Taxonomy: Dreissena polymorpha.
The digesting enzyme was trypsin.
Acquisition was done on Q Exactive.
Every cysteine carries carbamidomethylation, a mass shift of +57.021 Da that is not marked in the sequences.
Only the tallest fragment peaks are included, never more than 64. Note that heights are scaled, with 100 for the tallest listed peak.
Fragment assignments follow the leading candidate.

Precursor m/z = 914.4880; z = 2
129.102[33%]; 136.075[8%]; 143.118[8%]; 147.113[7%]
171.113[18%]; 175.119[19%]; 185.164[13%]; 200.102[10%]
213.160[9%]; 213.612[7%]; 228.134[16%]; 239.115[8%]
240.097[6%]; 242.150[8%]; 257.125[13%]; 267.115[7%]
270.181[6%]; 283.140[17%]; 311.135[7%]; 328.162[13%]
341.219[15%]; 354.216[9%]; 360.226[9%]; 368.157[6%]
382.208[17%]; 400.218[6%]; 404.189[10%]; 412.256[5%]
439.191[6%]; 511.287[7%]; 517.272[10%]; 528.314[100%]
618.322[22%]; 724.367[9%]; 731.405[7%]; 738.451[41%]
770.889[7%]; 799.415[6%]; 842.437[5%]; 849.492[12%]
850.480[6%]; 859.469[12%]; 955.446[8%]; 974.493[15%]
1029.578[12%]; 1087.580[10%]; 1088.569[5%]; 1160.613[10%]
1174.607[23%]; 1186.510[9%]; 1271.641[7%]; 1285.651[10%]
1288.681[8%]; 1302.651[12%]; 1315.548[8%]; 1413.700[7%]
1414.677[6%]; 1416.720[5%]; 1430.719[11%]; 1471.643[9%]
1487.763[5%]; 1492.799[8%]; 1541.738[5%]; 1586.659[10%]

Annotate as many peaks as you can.
ion	m/z
y1	147.11
y3	360.23
y5	528.31
y7	738.45
y9	1029.58
y10	1160.61
y11	1288.68
y12	1416.72
y13	1487.76
b2	213.16
b3	341.22
b4	412.26
b7	799.42
y1-H2O	129.10
y5-NH3	511.29
y8-NH3	849.49
y11-NH3	1271.64
a2	185.16
int. PAN	283.14
int. QAQ	328.16
int. PANV	382.21
immonium Y	136.08

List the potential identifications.
VLQAQQMYQPIPANVK, highly likely